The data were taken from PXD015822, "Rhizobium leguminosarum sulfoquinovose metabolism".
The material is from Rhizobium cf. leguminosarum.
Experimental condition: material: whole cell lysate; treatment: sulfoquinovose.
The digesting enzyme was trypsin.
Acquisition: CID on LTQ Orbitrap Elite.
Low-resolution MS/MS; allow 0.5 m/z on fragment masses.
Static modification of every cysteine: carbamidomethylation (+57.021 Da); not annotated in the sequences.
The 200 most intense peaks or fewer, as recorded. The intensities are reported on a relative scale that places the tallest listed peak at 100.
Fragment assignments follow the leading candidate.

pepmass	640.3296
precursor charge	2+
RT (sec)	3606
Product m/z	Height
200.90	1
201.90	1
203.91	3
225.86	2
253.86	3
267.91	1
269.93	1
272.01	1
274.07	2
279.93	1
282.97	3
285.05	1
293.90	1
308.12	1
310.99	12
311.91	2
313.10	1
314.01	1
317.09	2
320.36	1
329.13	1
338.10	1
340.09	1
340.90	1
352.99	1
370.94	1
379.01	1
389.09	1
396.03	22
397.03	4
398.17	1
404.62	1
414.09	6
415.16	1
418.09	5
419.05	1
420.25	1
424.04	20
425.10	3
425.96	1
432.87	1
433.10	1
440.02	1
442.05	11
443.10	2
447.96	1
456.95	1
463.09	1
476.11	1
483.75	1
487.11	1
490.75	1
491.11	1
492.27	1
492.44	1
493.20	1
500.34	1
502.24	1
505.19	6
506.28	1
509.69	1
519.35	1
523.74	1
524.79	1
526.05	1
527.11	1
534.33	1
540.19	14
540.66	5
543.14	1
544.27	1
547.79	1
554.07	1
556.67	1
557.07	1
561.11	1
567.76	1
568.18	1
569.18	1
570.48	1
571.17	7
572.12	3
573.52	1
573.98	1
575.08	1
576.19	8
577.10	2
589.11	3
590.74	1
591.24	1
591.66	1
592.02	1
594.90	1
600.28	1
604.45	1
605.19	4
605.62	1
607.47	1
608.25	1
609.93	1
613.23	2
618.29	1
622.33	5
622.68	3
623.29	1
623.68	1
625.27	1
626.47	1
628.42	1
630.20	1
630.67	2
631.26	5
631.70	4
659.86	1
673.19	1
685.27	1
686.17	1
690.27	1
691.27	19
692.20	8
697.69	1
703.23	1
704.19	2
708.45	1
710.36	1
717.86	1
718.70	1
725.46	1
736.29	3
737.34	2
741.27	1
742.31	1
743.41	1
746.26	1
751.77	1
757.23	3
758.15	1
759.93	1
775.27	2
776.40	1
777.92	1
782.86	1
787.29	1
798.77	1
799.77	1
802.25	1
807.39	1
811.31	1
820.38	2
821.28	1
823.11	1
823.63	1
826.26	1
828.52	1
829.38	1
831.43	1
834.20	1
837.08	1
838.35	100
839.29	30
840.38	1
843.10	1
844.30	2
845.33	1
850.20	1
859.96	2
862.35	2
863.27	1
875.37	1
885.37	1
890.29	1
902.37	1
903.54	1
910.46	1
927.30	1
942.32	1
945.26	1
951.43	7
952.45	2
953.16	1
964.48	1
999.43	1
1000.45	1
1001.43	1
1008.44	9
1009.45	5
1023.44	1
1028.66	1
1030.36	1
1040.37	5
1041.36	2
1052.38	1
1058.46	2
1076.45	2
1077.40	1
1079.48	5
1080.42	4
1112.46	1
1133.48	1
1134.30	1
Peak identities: y2 +GK (203.91), y3 +L (317.09), y4 +T (418.09), y5 +S (505.19), y7 +DA (691.27), y8 +F (838.35), y9 +I (951.43), y10 +G (1008.44), y11 +A (1079.48), y11++ (540.19), b5 (442.05), b6 +F (589.11), b4-H2O (310.99), b5-H2O (424.04), b6-H2O (571.17), b8-H2O (757.23), b11-H2O (1058.46), a5 (414.09), parent-H2O++ (631.26), y4 13C (419.05), b5 13C (443.10), y5 13C (506.28), b6-H2O 13C (572.12), y7 13C (692.20), b8-H2O 13C (758.15), y8 13C (839.29), y9 13C (952.45), y10 13C (1009.45), y11 13C (1080.42)
Matches:
1. EAAGIFDASTLGK	99%
Mass error: -0.7 ppm
Bond coverage: 9 of 12
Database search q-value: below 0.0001
Order not fixed by the main ion series: E1-A2, D7-A8, G12-K13